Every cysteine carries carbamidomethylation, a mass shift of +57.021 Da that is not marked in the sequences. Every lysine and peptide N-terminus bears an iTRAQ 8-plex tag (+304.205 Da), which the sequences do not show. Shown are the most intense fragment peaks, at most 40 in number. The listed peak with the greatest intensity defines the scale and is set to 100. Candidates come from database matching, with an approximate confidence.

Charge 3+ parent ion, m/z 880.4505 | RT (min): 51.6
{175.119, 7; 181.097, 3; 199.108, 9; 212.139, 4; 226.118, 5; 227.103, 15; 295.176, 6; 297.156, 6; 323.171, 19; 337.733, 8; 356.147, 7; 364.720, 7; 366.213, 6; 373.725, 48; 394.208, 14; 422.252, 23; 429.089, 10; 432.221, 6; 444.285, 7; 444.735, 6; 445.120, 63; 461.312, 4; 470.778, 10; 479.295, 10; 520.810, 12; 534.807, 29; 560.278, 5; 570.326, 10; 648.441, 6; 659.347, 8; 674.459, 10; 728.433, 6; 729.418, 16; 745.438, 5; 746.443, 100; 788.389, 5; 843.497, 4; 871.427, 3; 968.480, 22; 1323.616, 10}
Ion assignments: 175.119: y1 | 199.108: internal-PE-CO | 226.118: internal-PQ | 227.103: internal-PE | 297.156: internal-PQA | 323.171: internal-PPQ | 356.147: internal-PEE | 364.720: b4-H2O++ | 373.725: b4++ | 394.208: internal-PPQA | 422.252: b5++ | 432.221: y4 | 461.312: b1 | 470.778: b6++ | 534.807: b7++ | 560.278: y5 | 570.326: b8++ | 659.347: y6 | 728.433: b4-H2O | 729.418: b4-NH3 | 746.443: b4 | 788.389: y7 | 843.497: b5 | 871.427: y8-CH4SO | 968.480: y9-CH4SO | 1323.616: y12-CH4SO
Peptide: RIGDPPQALPEEPM(+15.99)EVQGAER
Reliability: 0.99
Alternatives: none found
PTMs: oxidation on M14 | Monoisotopic mass: 2638.3328 Da | Explained intensity: 72% | Bond coverage: 11 of 20 | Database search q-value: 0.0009

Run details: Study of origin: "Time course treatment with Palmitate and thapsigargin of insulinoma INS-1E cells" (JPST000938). Source species: Rattus rattus. Experimental condition: material: INS-1E insulinoma cells; strain: INS-1E. Enzyme used for proteolysis: trypsin. For these measurements the instrument was LTQ Orbitrap Velos and fragmentation was done by HCD.